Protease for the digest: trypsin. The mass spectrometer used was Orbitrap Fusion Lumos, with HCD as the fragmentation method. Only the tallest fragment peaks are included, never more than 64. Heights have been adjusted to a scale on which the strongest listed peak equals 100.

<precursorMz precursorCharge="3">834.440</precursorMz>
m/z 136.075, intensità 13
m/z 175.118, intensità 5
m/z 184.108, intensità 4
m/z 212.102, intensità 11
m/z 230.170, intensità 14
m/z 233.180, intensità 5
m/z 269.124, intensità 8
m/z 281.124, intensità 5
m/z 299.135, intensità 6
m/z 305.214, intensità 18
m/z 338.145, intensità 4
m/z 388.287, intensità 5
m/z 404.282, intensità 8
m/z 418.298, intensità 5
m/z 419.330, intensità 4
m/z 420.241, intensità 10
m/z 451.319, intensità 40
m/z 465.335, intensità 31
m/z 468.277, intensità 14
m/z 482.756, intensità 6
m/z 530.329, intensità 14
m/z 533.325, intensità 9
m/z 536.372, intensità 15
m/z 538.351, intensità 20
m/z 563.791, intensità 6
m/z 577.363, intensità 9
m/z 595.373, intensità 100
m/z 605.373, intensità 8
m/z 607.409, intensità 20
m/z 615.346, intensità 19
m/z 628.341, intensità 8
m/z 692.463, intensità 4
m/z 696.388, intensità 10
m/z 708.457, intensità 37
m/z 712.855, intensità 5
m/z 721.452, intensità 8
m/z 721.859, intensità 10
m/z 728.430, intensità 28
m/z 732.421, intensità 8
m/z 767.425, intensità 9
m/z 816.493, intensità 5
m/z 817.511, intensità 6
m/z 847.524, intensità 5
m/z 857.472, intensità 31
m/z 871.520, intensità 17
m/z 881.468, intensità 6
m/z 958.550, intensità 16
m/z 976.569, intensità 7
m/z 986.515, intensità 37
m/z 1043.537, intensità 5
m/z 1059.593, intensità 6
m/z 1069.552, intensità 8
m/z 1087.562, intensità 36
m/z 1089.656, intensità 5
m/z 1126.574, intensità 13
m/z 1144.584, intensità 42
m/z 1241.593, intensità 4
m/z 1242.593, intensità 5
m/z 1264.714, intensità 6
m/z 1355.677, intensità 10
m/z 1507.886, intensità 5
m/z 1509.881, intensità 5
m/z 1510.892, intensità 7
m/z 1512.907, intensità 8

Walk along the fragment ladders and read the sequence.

Converting the precursor at m/z 834.440 (3+) to neutral mass gives 2500.298 Da.

y ions read from the C-terminal end; the starting point is water plus a proton (19.018):
y1 451.319: +432.301 = K(+304.21)
y2 538.351: +87.032 = S
y3 595.373: +57.022 = G
y4 708.457: +113.084 = L/I
y5 871.520: +163.063 = Y
y6 958.550: +87.030 = S
y7 1059.593: +101.043 = T
How far from the last y ion to MH+? 1441.71 = unidentified residues

Starting from a proton (1.007), the b series reads from the N-terminus:
b1 468.277: +467.270 = Y with the terminal +304.21
b2 615.346: +147.069 = F
b3 728.430: +113.084 = L/I
b4 857.472: +129.042 = E
b5 986.515: +129.043 = E
b6 1087.562: +101.047 = T
b7 1144.584: +57.022 = G
b9 1355.677: +211.093 = maybe N + P; order not shown

Joining the ladders at b 1355.677 and y 1059.593: 87.04 = S

What the steps support is [+304.2071]-YFLEETG[211.093 Da]STSYLGSK[+304.2071]; they leave the rest open. Mass does not tell L from I, so L stands for either.

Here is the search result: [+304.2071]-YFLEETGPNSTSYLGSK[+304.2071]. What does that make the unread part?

211.093 Da is PN, whose residues add up to 211.096.
Total: 2500.298 Da calculated, 2500.298 Da from the precursor.

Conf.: 0.99
Peak identities:
595.37  y3
1144.58  b7
451.32  y1
708.46  y4
986.52  b5
1087.56  b6
857.47  b4
728.43  b3
538.35  y2
615.35  b2
305.21  tag ion
871.52  y5
958.55  y6
468.28  b1
136.08  Y immonium
1126.57  b7-H2O
212.10  int. PN
1355.68  b9
577.36  y3-H2O
269.12  int. GPN
1069.55  b6-H2O
299.14  int. PNS
1059.59  y7
281.12  int. PNS-H2O
184.11  int. PN-CO